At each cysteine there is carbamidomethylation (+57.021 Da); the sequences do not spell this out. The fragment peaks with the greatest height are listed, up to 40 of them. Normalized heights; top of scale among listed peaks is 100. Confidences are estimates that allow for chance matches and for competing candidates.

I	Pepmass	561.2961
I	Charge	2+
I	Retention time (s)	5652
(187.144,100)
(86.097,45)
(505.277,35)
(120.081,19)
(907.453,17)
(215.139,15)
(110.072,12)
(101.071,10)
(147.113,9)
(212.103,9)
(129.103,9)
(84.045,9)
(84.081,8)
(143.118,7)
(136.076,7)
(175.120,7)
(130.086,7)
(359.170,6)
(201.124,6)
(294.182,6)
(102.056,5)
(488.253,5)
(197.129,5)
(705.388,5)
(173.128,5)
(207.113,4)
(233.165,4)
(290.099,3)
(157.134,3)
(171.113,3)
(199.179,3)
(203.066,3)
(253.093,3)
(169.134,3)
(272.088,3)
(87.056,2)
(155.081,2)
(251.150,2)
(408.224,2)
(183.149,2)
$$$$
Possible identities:
1. TLSDSLPNFK, confident, 99%
PTMs: none; Elemental formula: C50H80N12O17; Theoretical neutral mass: 1120.5764 Da; Intensity explained: 79%; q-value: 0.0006; Organism: Caenorhabditis elegans; Observed mass: 1120.578 Da; Order taken from the database: T1-L2, S3-D4, S5-L6
Fragment ions: 84.08 = imm. K-NH3, 86.10 = imm. L/I, 87.06 = imm. N, 120.08 = imm. F, 129.10 = y1-H2O, 130.09 = y1-NH3, 147.11 = y1, 173.13 = int LS-CO, 187.14 = a2, 197.13 = b2-H2O, 201.12 = int LS, 203.07 = int SD, 212.10 = int PN, 215.14 = b2, 272.09 = int SDS-H2O, 290.10 = int SDS, 294.18 = y2, 359.17 = int PNF, 408.22 = y3, 488.25 = y4-NH3, 505.28 = y4, 705.39 = y6, 907.45 = y8

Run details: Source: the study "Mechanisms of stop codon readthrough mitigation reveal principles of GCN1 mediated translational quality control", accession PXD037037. Organisms in this study: Caenorhabditis elegans and Homo sapiens. Enzyme used for proteolysis: trypsin. Tandem mass spectra were obtained on Q Exactive HF by means of HCD fragmentation.